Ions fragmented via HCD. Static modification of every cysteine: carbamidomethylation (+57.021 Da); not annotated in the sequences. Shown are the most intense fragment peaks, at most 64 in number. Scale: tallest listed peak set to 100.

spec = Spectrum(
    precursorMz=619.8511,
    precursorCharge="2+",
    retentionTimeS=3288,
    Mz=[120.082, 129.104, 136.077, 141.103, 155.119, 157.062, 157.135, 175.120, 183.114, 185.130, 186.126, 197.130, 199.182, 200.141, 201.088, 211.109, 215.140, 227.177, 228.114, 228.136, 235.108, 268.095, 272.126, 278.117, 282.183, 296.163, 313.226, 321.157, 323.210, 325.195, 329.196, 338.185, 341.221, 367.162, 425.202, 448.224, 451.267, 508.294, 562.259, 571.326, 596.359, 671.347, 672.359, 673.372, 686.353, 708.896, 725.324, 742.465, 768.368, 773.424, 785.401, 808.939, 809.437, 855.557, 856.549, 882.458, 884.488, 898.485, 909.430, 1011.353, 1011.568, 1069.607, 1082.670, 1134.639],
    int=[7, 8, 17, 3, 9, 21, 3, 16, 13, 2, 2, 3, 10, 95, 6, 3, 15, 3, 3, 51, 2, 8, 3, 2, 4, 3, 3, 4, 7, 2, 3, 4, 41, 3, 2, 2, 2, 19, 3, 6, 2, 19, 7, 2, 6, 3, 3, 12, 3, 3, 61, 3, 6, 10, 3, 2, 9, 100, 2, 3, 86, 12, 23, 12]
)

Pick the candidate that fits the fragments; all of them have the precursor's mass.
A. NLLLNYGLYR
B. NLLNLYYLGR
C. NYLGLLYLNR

A, sequence NLLLNYGLYR. For the b and y ions, the match counts are 9 for A, 7 for B and 3 for C.

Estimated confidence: very strong, 99%
Matched peaks:
136.077 Y immonium
175.120 y1
199.182 internal-LL-CO
200.141 a2
211.109 b2-NH3
227.177 internal-LL
228.136 b2
278.117 internal-NY
313.226 a3
321.157 y2-NH3
323.210 b3-H2O
338.185 y2
341.221 b3
448.224 internal-LNYG
451.267 y3
508.294 y4
768.368 y6-NH3
785.401 y6
884.488 b8-NH3
898.485 y7
1011.568 y8